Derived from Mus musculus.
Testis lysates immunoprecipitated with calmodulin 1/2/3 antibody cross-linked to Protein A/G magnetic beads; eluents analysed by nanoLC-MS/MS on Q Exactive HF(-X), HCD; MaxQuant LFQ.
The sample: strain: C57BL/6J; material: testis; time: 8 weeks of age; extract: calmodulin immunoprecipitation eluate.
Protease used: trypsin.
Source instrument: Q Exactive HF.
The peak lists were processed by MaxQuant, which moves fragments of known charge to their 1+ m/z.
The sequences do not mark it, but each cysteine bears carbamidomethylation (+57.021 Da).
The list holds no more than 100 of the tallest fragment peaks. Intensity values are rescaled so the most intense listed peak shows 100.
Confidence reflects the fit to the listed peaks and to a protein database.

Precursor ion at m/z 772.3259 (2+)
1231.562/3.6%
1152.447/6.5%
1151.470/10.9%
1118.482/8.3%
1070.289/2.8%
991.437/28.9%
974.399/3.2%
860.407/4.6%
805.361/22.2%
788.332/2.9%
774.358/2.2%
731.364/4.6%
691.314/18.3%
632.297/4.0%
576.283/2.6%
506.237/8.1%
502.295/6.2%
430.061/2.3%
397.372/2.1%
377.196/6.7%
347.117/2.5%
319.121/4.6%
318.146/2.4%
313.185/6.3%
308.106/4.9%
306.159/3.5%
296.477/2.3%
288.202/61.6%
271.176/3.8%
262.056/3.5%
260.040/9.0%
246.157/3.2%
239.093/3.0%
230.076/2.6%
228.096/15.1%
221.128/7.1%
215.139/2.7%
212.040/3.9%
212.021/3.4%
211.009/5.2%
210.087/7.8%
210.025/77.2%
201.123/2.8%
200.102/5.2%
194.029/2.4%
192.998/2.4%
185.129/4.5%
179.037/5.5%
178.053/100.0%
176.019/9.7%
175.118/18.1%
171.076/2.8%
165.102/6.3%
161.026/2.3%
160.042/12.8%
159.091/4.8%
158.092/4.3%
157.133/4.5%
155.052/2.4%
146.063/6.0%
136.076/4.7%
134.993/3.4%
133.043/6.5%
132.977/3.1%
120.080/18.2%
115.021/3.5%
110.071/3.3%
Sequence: GSTFCWNGQEAMR, probability 0.99
Modified residues: only the fixed ones | Chemical formula: C64H94N20O21S2 | Monoisotopic mass: 1542.6344 Da | Share of listed intensity explained: 27% | Bonds covered: 8 of 12 | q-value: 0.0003 | Protein's organism: Mus musculus | Residues whose order the peaks leave open: G1-F4, G8-Q9
Fragment annotation: immonium F 120.08; immonium C(cam) 133.04; y1-NH3 158.09; immonium W 159.09; y1 175.12; b3-H2O 228.10; y2 306.16; y3 377.20; y4 506.24; y6 691.31; y7-NH3 788.33; y7 805.36; y8 991.44; y9 1151.47